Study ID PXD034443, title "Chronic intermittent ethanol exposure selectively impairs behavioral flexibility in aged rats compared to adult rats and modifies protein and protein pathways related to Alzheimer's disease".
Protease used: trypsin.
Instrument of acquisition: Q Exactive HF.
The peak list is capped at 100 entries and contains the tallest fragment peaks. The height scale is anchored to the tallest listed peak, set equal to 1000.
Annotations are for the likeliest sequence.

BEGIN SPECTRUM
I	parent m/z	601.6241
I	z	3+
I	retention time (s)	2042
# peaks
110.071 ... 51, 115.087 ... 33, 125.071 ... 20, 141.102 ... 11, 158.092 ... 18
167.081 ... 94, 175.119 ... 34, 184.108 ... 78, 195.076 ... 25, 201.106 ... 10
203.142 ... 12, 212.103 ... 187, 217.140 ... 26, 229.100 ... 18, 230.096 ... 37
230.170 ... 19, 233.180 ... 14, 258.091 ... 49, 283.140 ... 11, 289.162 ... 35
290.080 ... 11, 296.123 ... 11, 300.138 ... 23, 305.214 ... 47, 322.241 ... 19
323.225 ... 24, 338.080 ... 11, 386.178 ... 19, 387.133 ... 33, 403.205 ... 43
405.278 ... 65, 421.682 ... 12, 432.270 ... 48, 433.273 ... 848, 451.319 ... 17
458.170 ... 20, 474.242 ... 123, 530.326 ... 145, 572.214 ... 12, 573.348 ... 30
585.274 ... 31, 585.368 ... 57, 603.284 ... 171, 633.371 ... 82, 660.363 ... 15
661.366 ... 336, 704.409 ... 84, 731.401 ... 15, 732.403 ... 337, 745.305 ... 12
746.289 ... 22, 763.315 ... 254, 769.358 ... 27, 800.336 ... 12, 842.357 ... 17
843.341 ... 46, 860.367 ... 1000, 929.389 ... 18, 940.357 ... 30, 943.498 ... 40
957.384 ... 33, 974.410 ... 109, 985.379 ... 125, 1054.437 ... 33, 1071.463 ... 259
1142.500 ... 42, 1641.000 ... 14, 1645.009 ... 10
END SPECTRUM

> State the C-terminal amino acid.
Arginine (R).

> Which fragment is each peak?
175.119 (y1); 289.162 (y3); 403.205 (y4); 474.242 (y5); 603.284 (y6); 763.315 (y7); 860.367 (y8); 974.410 (y9); 1071.463 (y10); 1142.500 (y11); 433.273 (b1); 530.326 (b2); 661.366 (b3); 732.403 (b4); 943.498 (b6); 158.092 (y1-17); 386.178 (y4-17); 585.274 (y6-18); 745.305 (y7-18); 746.289 (y7-17); 842.357 (y8-18); 843.341 (y8-17); 421.682 (y8-18(2+)); 957.384 (y9-17); 1054.437 (y10-17); 405.278 (a1); 633.371 (a3); 704.409 (a4); 184.108 (int PN-28); 201.106 (int PM-28); 212.103 (int PN); 229.100 (int PM); 230.096 (int PC(cam)-28); 258.091 (int PC(cam)); 283.140 (int APN); 290.080 (int C(cam)E); 300.138 (int PMA); 387.133 (int PC(cam)E); 458.170 (int PC(cam)EA); 572.214 (int PC(cam)EAN); 305.214 (whole tag)

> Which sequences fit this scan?
#1 (tmtpro)-QPMAPNPC(cam)EANGGR [confident, 99%]

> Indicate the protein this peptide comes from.
Prolow-density lipoprotein receptor-related protein 1 (Lrp1, G3V928), residues 1534 to 1547.

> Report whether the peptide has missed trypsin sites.
No, none.

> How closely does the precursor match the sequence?
The computed m/z is 601.6248; the error is therefore -1.1 ppm.